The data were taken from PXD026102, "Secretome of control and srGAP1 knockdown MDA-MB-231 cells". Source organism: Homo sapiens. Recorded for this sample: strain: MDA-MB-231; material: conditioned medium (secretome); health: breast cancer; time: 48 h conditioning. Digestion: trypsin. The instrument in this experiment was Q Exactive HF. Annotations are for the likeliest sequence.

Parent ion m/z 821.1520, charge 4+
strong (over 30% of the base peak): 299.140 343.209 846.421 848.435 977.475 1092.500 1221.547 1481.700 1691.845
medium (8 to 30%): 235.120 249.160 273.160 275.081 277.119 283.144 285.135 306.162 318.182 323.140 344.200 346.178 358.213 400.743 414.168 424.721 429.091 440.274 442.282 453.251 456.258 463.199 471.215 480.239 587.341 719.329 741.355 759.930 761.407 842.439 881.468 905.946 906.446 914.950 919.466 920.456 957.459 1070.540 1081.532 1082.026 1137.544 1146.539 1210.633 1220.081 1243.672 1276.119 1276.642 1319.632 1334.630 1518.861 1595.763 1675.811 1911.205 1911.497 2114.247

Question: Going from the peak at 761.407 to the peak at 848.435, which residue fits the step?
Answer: That is a gap of 87.028, so it matches serine (S) (residue mass 87.032).

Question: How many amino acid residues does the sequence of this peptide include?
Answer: Length: 26 residues.

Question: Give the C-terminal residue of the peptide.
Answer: The residue is arginine (R).

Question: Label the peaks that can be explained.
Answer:
ion	m/z
y3	440.274
y4	587.341
y6	761.407
y7	848.435
y7(2+)	424.721
y8	977.475
y9	1092.500
y10	1221.547
y11	1334.630
y12	1481.700
y12(2+)	741.355
y14	1691.845
y14(2+)	846.421
y15(2+)	914.950
y17(2+)	1081.532
y20(2+)	1276.119
y21(2+)	1319.632
b3	318.182
y8-H2O(2+)	480.239
y15-H2O(2+)	905.946
y15-NH3(2+)	906.446
y18-NH3(2+)	1137.544
HP internal	235.120
FE internal	277.119
FH internal	285.135
PLF internal	358.213
YYS internal	414.168
FEW internal	463.199
WFH internal	471.215
y17(2+) 13C	1082.026

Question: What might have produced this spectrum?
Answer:
  FGLYYSLFEWFHPLFLEDESSSFHKR | 99%

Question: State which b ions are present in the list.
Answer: b3.

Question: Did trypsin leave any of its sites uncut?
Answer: The chain stayed uncut after K25, which makes 1.